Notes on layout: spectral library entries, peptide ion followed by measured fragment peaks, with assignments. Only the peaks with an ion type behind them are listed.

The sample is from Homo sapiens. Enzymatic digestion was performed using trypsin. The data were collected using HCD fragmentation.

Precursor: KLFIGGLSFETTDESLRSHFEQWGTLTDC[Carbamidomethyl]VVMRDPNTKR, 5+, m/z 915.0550
102.055 [6.0] "Imm-E"
110.072 [8.3] "Imm-H"
120.081 [55.7] "Imm-F"
159.091 [15.7] "Imm-W"
175.119 [34.1] "y1"
207.112 [6.2] "SF-CO internal"
224.176 [6.8] "b2-H2O"
228.134 [8.5] "IGG internal"
233.164 [22.6] "LF-CO internal"
235.107 [4.3] "SF internal"
242.186 [8.3] "b2"
261.159 [12.5] "LF internal"
277.117 [5.9] "FE internal"
371.244 [7.8] "b3-H2O"
375.202 [4.3] "FIGG internal"
389.254 [7.6] "b3"
474.343 [7.5] "a4"
502.339 [10.4] "b4"
598.332 [5.0] "y5-NH3"
615.356 [100.0] "y5"
688.349 [27.0] "y11²⁺"
729.464 [7.3] "b7"
745.860 [4.3] "y12²⁺"
746.363 [4.4] "y12²⁺ isotope"
796.386 [15.2] "y13²⁺"
799.068 [4.1] "b21³⁺"
816.497 [7.9] "b8"
841.752 [7.0] "b22³⁺"
852.928 [10.1] "y14²⁺"
903.451 [11.0] "y15²⁺"
923.455 [7.9] "y16-NH3²⁺"
931.963 [35.2] "y16²⁺"
963.571 [5.6] "b9"
1016.495 [4.1] "y17-NH3²⁺"
1025.005 [18.3] "y17²⁺"
1054.841 [5.6] "y26³⁺"
1060.042 [5.9] "b19²⁺"
1080.521 [5.6] "y18-NH3²⁺"
1089.030 [5.2] "y18²⁺"
1089.532 [7.8] "y18²⁺ isotope"
1093.196 [4.3] "y27³⁺"
1126.865 [4.8] "y28³⁺"
1203.563 [5.6] "y30³⁺"
Match confidence: 99%

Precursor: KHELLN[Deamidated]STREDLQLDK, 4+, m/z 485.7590
147.113 [20.9] "y1"
249.136 [3.4] "b2-NH3"
254.648 [7.2] "b4²⁺"
262.141 [10.5] "y2"
311.190 [11.3] "b5²⁺"
368.703 [9.4] "b6²⁺"
375.223 [12.2] "y3"
395.204 [10.6] "b3"
481.503 [3.4] "precursor-NH3⁴⁺"
490.276 [8.1] "b4-H2O"
491.264 [11.3] "b4-NH3"
503.282 [3.3] "y4"
508.288 [22.1] "b4"
559.292 [7.0] "y9²⁺"
602.811 [28.9] "y10²⁺"
616.360 [7.6] "y5"
651.814 [13.5] "y11-NH3²⁺"
660.325 [100.0] "y11²⁺"
708.349 [36.6] "y12-NH3²⁺"
716.867 [19.1] "y12²⁺"
719.373 [7.1] "b12²⁺"
Match confidence: 99%

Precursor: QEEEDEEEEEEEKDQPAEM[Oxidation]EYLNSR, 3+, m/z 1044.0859
230.113 [6.6] "a2"
241.082 [19.0] "b2-NH3"
258.109 [20.1] "b2"
259.093 [6.4] "EE internal"
262.150 [4.2] "y2"
370.123 [16.5] "b3-NH3"
376.193 [6.2] "y3"
387.146 [4.4] "b3"
499.164 [5.4] "b4-NH3"
613.282 [41.4] "y10²⁺"
614.191 [6.6] "b5-NH3"
652.335 [6.3] "y5"
781.381 [5.1] "y6"
863.388 [5.8] "y14²⁺"
927.917 [8.7] "y15²⁺"
928.416 [15.0] "y7"
944.338 [5.0] "b15-H2O²⁺"
992.428 [10.2] "y16²⁺"
1038.089 [100.0] "precursor-H2O³⁺"
1056.948 [6.3] "y17²⁺"
1057.454 [24.3] "y8"
1121.474 [17.6] "y18²⁺"
1177.504 [5.8] "y19-NH3²⁺"
1185.997 [16.3] "y19²⁺"
1225.555 [42.6] "y10"
1250.529 [9.2] "y20²⁺"
1251.021 [18.0] "y20²⁺ isotope"
1372.564 [9.3] "y22²⁺"
1437.089 [13.6] "y23²⁺"
1888.665 [8.2] "b15-NH3"
Match confidence: 99%